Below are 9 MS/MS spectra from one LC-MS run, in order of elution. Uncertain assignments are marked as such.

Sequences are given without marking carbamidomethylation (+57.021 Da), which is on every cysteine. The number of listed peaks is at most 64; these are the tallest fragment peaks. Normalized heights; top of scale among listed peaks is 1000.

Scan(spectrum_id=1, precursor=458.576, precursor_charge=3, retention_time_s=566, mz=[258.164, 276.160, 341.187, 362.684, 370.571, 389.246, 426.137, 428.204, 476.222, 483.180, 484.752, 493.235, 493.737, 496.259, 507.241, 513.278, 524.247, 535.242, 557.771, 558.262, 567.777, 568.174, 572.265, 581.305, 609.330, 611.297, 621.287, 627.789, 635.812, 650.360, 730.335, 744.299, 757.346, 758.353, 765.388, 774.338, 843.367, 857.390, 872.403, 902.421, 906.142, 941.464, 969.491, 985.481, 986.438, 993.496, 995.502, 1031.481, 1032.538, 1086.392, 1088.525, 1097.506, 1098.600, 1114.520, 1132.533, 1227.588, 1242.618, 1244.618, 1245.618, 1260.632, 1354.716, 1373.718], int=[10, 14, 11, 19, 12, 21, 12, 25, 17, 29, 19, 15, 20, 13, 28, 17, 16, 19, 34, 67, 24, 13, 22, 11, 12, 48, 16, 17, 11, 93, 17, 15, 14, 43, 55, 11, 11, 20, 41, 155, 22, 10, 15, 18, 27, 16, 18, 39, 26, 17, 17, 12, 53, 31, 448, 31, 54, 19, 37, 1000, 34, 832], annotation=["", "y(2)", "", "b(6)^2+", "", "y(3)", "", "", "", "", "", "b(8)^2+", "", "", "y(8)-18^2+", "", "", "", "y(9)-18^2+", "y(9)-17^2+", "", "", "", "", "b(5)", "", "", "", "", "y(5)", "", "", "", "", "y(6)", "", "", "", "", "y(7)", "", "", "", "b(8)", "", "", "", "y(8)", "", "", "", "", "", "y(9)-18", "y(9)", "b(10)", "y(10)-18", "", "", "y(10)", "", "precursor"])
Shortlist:
1. IKTEHDFNLEK	almost certain, 99%
PTMs: none; Observed mass: 1372.706 Da

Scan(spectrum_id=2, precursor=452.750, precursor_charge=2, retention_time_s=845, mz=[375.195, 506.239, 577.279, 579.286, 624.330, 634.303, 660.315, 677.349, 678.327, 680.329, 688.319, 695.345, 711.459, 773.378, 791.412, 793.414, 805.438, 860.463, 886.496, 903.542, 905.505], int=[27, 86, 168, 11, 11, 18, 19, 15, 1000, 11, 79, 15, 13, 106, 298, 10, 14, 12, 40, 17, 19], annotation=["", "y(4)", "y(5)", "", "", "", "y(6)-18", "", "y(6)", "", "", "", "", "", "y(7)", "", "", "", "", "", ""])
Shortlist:
1. ILTAMAER	almost certain, 99%
PTMs: none; Observed mass: 903.485 Da

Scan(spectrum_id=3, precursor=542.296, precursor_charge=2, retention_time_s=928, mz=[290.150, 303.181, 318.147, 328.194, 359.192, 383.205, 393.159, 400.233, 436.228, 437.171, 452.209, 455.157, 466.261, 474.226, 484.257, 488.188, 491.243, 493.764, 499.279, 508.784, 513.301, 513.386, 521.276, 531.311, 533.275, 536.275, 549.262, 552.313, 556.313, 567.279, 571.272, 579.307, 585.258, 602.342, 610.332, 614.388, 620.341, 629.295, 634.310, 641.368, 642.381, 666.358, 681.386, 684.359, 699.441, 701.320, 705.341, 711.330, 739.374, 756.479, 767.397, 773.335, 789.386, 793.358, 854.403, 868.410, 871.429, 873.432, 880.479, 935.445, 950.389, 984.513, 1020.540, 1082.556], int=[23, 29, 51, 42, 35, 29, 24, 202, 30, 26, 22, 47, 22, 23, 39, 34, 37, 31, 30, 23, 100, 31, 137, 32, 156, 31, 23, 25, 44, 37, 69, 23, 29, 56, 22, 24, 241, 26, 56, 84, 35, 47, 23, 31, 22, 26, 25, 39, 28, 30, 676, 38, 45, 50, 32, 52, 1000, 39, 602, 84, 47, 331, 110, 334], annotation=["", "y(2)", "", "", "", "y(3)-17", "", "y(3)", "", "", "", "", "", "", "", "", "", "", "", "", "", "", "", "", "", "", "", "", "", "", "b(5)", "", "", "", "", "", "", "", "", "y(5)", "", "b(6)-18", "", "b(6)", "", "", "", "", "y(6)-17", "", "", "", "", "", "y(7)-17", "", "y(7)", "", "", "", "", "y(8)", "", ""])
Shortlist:
1. VLDDQLPQR	almost certain, 99%
PTMs: none; Observed mass: 1082.577 Da

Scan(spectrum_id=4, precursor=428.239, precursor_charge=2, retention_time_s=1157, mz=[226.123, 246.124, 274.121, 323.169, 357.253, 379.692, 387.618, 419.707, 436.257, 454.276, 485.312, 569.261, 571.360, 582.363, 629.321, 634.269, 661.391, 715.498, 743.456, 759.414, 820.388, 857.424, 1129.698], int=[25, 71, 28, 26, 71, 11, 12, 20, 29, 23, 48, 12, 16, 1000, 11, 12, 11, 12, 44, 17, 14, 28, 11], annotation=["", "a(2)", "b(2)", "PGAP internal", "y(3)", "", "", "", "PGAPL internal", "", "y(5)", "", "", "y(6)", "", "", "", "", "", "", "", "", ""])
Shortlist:
1. SWPGAPLK	highly likely, 85%
PTMs: none; Observed mass: 854.463 Da

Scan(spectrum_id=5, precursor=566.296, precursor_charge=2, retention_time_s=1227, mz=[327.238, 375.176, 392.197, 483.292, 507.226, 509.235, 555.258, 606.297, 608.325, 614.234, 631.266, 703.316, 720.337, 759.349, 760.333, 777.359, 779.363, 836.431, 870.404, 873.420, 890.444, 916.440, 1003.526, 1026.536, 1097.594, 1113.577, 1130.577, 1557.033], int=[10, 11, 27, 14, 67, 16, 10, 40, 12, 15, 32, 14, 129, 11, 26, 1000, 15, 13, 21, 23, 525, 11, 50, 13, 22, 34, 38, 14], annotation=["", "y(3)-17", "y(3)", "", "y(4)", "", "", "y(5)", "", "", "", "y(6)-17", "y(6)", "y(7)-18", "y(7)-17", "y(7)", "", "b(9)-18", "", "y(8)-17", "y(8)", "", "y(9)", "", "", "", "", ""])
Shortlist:
1. GALIGNVDNMK	almost certain, 99%
PTMs: none; Source protein: Polymer-forming cytoskeletal protein (AM587_10008320, W2NW37); Observed mass: 1130.577 Da

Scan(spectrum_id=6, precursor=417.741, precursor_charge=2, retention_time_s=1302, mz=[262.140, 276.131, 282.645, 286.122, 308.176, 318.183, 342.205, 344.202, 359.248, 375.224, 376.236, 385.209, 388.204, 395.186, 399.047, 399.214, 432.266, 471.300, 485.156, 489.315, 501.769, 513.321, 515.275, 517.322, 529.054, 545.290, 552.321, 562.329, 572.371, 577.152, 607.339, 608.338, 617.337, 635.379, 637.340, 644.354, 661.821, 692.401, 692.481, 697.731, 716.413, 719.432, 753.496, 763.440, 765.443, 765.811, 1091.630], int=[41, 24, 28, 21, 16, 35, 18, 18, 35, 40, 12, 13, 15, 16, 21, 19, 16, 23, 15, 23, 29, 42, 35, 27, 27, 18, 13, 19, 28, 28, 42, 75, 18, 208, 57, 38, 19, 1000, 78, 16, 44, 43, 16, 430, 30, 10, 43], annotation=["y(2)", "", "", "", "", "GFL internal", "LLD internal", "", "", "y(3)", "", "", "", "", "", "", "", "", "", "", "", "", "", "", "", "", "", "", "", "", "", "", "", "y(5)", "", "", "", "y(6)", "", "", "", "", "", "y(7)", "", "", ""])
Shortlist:
1. AAGFLLDK	almost certain, 99%
PTMs: none; Source protein: Phosphoglycerate kinase (AM587_10005329, W2GFK5); Observed mass: 833.467 Da

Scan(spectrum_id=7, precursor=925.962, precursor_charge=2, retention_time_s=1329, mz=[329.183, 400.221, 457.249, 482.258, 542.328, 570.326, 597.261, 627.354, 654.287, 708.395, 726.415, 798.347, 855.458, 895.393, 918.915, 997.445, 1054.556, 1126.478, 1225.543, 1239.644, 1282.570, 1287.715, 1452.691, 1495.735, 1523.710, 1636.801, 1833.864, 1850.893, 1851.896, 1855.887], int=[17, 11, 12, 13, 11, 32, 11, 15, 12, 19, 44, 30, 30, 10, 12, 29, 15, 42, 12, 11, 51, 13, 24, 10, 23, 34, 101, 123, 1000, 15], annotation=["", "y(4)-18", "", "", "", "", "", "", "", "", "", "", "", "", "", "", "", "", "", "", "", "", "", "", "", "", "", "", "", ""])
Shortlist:
1. LQAAAYQIACQTNVDGK	about even, 60%
Observed mass: 1849.909 Da

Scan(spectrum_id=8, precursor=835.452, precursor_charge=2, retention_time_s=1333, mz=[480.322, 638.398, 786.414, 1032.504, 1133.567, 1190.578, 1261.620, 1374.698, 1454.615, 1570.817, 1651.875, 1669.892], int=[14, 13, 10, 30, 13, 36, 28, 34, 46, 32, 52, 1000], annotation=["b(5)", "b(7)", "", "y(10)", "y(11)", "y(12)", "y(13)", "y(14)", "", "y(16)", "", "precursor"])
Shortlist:
1. VPVIAGTGSNNTAEALR	highly likely, 90%
PTMs: none; Source protein: 4-hydroxy-tetrahydrodipicolinate synthase (AM587_10013520, W2JBS0); Observed mass: 1668.889 Da

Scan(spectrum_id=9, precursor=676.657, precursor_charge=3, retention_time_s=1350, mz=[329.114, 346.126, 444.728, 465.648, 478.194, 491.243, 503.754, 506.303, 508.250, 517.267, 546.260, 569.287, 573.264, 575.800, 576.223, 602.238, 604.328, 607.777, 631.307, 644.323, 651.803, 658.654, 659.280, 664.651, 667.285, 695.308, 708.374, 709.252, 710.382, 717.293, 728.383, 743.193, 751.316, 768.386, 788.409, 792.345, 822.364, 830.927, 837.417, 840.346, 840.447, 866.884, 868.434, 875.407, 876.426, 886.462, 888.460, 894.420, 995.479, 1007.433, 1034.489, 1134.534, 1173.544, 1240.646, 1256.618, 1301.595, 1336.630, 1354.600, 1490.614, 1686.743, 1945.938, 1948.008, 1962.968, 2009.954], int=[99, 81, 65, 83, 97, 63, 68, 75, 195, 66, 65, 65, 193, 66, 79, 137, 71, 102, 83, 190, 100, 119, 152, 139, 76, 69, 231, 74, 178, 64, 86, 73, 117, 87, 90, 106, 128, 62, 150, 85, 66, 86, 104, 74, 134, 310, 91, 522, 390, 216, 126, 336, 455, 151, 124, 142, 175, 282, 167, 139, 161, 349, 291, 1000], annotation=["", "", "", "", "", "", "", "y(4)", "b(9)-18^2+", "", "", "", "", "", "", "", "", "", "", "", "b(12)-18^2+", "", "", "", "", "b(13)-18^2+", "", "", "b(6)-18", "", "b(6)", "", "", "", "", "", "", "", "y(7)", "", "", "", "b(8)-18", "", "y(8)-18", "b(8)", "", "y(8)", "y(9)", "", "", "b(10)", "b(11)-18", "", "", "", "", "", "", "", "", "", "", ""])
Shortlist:
1. ELKLDESAM[+15.9949]TGESDLM[+15.9949]VK	highly likely, 90%
PTMs: oxidation on M9 and oxidation on M16; Observed mass: 2026.949 Da

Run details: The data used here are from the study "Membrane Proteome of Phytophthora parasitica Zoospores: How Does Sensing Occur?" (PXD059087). In terms of species, the sample is from Phytophthora nicotianae. The sample: material: zoospore flagella membrane fraction; time: zoospore stage; medium: V8 liquid medium, then 2% water agar for 7 days, zoospores released in water; extract: membrane-enriched (Mem-PER), SDS-PAGE gel band in-gel tryptic digest. Digestion of the proteins employed trypsin. Note that the instrument was timsTOF Pro.